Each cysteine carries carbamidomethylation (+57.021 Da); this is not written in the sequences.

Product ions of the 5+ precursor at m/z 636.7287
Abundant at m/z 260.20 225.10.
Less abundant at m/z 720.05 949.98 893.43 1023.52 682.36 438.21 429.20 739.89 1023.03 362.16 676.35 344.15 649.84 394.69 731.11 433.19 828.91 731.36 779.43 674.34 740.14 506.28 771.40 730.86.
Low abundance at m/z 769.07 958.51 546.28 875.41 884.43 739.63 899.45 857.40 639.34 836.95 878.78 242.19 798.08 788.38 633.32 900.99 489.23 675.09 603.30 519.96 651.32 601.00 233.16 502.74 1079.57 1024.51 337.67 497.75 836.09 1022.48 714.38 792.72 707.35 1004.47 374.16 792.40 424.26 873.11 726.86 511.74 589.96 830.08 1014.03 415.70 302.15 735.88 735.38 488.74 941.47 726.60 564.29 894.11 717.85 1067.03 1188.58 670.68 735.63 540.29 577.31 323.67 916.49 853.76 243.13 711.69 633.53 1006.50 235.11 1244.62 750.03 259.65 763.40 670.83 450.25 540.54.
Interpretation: SHHALGANSFIEDKDTGELRRPHHVDLK (99%)
PTMs: none | Molecular formula: C137H215N45O43 | Calculated mass: 3178.6020 Da | Mass error: +1.6 ppm | Bond coverage: 15 of 27 | Protein's organism: Caulobacter vibrioides | Order not fixed by the main ion series: S1-H2, T16-D26, L27-K28
Ions assigned:
mz,ion
225.10,b(2)
235.11,internal-SF
242.19,y(2)-H2O
243.13,internal-IE
260.20,y(2)
302.15,b(6)^2
337.67,b(7)^2
344.15,b(3)-H2O
362.16,b(3)
394.69,b(8)^2
429.20,b(9)-H2O^2
433.19,b(4)
438.21,b(9)^2
502.74,b(10)-H2O^2
511.74,b(10)^2
519.96,y(13)^3
546.28,b(5)
601.00,y(15)^3
603.30,b(6)
633.32,precursor-NH3^5
633.53,precursor-NH3^5 iso1
639.34,y(16)^3
674.34,b(7)
682.36,y(17)^3
720.05,y(18)^3
769.07,y(19)^3
779.43,y(13)^2
788.38,b(8)
798.08,y(20)^3
836.09,y(21)^3
836.95,y(14)^2
857.40,b(9)-H2O
875.41,b(9)
878.78,y(23)^3
900.99,y(15)^2
916.49,y(24)^3
958.51,y(16)^2
1004.47,b(10)-H2O
1014.03,y(17)-H2O^2
1022.48,b(10)
1023.03,y(17)^2
1079.57,y(18)^2

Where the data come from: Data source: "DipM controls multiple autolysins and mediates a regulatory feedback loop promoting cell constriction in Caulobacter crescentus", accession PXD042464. The analysed material came from Caulobacter vibrioides. Cleaved with trypsin. The fragmentation method was HCD, and the measurements were made on Q Exactive Plus.